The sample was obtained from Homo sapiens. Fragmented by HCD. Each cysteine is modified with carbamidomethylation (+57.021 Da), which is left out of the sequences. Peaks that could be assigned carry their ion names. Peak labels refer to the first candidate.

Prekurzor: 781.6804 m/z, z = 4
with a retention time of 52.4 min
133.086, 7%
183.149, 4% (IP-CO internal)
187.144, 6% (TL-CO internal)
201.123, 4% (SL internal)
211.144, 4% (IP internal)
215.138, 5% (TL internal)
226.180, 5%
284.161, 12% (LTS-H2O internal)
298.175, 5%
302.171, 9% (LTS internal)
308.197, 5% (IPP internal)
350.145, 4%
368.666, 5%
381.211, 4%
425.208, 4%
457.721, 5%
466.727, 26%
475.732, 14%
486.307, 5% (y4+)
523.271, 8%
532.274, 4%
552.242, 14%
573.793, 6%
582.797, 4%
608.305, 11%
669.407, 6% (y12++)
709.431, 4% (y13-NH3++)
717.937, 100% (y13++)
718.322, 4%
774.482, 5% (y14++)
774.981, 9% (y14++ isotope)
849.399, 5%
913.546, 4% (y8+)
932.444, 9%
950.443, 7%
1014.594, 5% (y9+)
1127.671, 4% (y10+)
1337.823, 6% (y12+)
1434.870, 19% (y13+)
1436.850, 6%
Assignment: [Carbamyl]-TMHTTMTTLTLTSLIPPILTTLVNPNKK
Posterior probability: 90%
Mods: carbamylation on the N-terminus
Precursor error: -5.1 ppm
Bonds covered: 7 of 27
Precursor neutral mass: 3122.692 Da